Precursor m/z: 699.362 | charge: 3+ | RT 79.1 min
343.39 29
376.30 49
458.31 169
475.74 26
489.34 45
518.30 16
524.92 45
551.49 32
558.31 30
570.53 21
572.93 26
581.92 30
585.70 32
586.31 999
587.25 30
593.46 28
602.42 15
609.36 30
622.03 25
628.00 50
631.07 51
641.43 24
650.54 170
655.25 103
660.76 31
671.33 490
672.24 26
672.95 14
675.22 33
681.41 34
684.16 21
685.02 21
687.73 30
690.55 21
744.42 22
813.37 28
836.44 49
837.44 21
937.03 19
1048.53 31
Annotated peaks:
- b(6)-H2O++, 458.31
- y(8)-H3PO4++, 475.74
- y(4)+, 518.30
- y(10)-H3PO4++, 581.92
- b(8)++, 593.46
- b(3)+, 609.36
- b(9)-H3PO4++, 628.00
- y(11)++, 687.73
- y(7)-H3PO4+, 813.37
- b(5)+, 836.44
- b(5)+ M+1, 837.44
Top hit: [+229.1629]-HLEINPDHS[+79.9663]IIETLR, 98%
Modifications: a TMT 6/10/11-plex tag on the N-terminus and phosphorylation on S9
Calculated monoisotopic mass: 2095.0666 Da
Matched intensity: 16%
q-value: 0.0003
Source protein: Heat shock protein HSP 90-alpha (HSP90AA1, P07900)
Species: Homo sapiens
Stretches of unproven order: H1-E3, P6-H8, S9-I11, E12-R15

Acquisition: The sample was taken from Homo sapiens. Experimental condition: strain: HEK293T; material: cells; extract: phosphopeptide enrichment (Fe-NTA); fraction: 5. Digested with trypsin. The measurements used Orbitrap Fusion Lumos as the mass spectrometer and CID for fragmentation. The fragment scans are low resolution (about ±0.5 m/z).